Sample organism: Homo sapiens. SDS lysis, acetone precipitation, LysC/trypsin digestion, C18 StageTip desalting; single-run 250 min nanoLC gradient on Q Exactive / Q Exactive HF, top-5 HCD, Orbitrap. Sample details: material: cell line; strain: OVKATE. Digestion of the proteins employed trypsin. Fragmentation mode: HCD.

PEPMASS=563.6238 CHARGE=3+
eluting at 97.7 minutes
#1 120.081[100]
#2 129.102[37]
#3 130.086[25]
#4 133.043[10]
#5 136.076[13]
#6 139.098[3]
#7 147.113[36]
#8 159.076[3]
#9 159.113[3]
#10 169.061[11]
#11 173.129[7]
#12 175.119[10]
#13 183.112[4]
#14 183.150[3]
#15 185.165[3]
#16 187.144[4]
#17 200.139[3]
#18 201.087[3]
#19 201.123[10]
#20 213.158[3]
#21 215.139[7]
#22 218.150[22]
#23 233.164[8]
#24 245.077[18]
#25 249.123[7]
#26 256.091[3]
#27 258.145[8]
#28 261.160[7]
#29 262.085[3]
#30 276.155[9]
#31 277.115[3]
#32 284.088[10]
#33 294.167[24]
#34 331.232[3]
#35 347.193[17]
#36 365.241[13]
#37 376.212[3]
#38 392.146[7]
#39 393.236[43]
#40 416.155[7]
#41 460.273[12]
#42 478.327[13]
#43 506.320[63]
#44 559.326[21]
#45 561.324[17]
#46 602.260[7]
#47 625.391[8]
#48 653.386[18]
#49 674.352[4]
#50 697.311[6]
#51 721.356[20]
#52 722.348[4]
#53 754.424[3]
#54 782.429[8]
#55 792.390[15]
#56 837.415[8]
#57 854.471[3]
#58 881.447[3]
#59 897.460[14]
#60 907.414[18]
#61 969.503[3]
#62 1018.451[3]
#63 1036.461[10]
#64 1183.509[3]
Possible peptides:
#1 RHVLFEDAC(+57.02)TLAEK	90%
Modifications: carbamidomethylation on C9 | Elemental formula: C73H117N21O23S | Monoisotopic mass: 1687.8352 Da | Error: +8.5 ppm | Matched intensity: 76% | Cleavages seen: 12 of 13 | Organism: Homo sapiens | Order not fixed by the main ion series: R1-H2
Peak labels:
120.081 F immonium
129.102 y1-H2O
130.086 y1-NH3
133.043 C(cam) immonium
147.113 y1
185.165 internal-VL-CO
187.144 internal-TL-CO
201.087 internal-AE
213.158 internal-VL
215.139 internal-TL
233.164 internal-LF-CO
245.077 internal-ED
258.145 y2-H2O
261.160 internal-LF
262.085 internal-C(+57.02)T
276.155 y2
294.167 b2
347.193 y3
365.241 a3
376.212 b3-NH3
392.146 internal-FED
393.236 b3
460.273 y4
478.327 a4
506.320 b4
561.324 y5
625.391 a5
653.386 b5
721.356 y6
782.429 b6
792.390 y7
897.460 b7
907.414 y8
1018.451 y9-H2O
1036.461 y9